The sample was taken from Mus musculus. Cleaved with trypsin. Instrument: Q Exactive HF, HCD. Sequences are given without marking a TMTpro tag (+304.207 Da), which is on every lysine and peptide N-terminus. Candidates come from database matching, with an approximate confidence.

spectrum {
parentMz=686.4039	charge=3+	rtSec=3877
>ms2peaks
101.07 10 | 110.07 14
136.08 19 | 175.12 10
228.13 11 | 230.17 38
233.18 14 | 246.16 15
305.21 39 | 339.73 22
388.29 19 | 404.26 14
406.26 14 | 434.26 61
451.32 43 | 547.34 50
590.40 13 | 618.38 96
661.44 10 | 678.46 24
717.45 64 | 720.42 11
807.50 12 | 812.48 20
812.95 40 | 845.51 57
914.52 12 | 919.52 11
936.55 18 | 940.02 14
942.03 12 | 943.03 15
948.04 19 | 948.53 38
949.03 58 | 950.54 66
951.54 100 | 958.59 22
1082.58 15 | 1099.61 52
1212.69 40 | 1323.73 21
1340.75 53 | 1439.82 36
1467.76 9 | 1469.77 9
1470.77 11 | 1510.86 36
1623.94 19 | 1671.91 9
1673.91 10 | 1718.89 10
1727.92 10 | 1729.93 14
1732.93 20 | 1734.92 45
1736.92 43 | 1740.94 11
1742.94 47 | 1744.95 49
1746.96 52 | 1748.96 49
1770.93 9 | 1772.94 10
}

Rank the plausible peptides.
ELAVQIYEEARK
Reliability: very high, 99%

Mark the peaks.
Q immonium	101.07
Y immonium	136.08
internal-VQ	228.13
intact tag	305.21
y3^2	339.73
y4^2	404.26
a1	406.26
b1	434.26
y1	451.32
b2	547.34
y2-NH3	590.40
b3	618.38
y3-NH3	661.44
y3	678.46
b4	717.45
y9^2	720.42
y4	807.50
y11^2	812.48
b5	845.51
y5-NH3	919.52
y5	936.55
b6	958.59
y6-NH3	1082.58
y6	1099.61
y7	1212.69
y8-NH3	1323.73
y8	1340.75
y9	1439.82
y10	1510.86
y11	1623.94